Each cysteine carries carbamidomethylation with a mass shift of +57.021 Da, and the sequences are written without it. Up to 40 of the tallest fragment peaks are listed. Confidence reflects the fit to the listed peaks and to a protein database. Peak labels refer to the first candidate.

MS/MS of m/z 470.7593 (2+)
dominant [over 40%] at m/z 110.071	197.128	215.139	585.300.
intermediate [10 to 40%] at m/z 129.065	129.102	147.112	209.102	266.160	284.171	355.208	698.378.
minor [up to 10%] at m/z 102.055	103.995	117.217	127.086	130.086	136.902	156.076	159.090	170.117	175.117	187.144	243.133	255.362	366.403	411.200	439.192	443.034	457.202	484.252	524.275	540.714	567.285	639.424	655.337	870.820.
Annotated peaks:
m/z 147.11: y1
m/z 284.17: y2
m/z 355.21: y3
m/z 484.25: y4
m/z 585.30: y5
m/z 698.38: y6
m/z 243.13: b2
m/z 129.10: y1-H2O
m/z 130.09: y1-NH3
m/z 266.16: y2-H2O
m/z 567.29: y5-H2O
m/z 102.06: a1
m/z 215.14: a2
m/z 209.10: internal AH
m/z 439.19: internal TEAH
m/z 110.07: imm. H
Best candidate: EIITEAHK (confidence 99%)
Mods: none; Monoisotopic mass: 939.5025 Da; Error: +1.6 ppm; Intensity explained: 73%; Cleavages seen: 6 of 7; Measured neutral mass: 939.504 Da

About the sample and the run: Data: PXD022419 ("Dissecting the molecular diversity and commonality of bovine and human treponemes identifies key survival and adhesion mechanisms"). Sample details: material: cell pellet. The peptides result from digestion with trypsin. MS used: Q Exactive.